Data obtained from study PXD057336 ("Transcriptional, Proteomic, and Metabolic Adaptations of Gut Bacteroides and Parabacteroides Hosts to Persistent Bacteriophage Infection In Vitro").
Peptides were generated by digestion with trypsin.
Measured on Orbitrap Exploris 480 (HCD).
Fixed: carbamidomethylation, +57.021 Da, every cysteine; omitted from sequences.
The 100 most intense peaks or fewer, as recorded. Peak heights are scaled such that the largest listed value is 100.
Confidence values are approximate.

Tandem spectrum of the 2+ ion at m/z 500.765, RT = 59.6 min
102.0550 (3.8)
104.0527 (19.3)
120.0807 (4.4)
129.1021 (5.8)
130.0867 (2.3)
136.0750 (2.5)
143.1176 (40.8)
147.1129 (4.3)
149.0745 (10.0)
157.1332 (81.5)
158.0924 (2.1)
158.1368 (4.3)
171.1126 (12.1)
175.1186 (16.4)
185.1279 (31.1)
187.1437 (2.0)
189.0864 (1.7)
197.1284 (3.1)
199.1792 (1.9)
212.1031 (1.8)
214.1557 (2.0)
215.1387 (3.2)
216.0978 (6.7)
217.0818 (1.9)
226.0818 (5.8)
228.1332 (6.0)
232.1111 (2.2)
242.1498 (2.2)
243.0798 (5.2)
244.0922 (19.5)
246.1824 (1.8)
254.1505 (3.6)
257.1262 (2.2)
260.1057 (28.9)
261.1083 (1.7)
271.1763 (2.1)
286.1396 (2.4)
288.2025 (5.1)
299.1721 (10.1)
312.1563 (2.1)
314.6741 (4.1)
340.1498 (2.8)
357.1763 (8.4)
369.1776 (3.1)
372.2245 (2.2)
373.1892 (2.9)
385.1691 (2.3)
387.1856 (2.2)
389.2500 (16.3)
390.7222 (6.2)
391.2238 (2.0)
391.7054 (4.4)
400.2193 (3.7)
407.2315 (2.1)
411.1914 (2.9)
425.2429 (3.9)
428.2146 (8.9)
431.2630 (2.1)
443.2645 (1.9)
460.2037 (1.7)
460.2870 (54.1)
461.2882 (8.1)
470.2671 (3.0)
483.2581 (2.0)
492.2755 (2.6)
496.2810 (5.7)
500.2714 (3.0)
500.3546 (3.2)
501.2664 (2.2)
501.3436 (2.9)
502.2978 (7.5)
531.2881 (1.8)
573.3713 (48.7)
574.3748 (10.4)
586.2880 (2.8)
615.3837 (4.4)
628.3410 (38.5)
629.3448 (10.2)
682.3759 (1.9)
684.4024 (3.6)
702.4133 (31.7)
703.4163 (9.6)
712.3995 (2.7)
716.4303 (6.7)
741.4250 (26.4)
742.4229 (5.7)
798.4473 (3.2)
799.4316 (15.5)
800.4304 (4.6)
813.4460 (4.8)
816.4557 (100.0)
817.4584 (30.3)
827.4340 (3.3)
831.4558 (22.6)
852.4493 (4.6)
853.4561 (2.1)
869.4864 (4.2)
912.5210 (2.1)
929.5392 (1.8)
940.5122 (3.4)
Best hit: MQLPNIER
Confidence: good
Mods: none; Formula: C42H73N13O13S; Intensity explained: 19%; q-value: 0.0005; Protein's organism: Bacteroides intestinalis; Precursor neutral mass: 999.515 Da
Matched peaks:
| m/z | ion |
|---|---|
| 102.0550 | imm(E) |
| 104.0527 | imm(M) |
| 158.0924 | y1-NH3 |
| 175.1186 | y1 |
| 232.1111 | a2 |
| 243.0798 | b2-NH3 |
| 260.1057 | b2 |
| 261.1083 | b2 isotope |
| 314.6741 | y5++ |
| 373.1892 | b3 |
| 400.2193 | y3-NH3 |
| 531.2881 | y4 |
| 628.3410 | y5 |
| 629.3448 | y5 isotope |
| 741.4250 | y6 |
| 742.4229 | y6 isotope |
| 852.4493 | y7-NH3 |
| 853.4561 | y7-NH3 isotope |
| 869.4864 | y7 |
Likely interfering peptide: GIDTLANAVK, 2+, precursor 501.28. Ions: y1 147.1129, b2 171.1126, y2 246.1824, b3 286.1396, b4 387.1856, y4 431.2630, b5 500.2714, y5 502.2978, y6 615.3837, y7 716.4303, y8 831.4558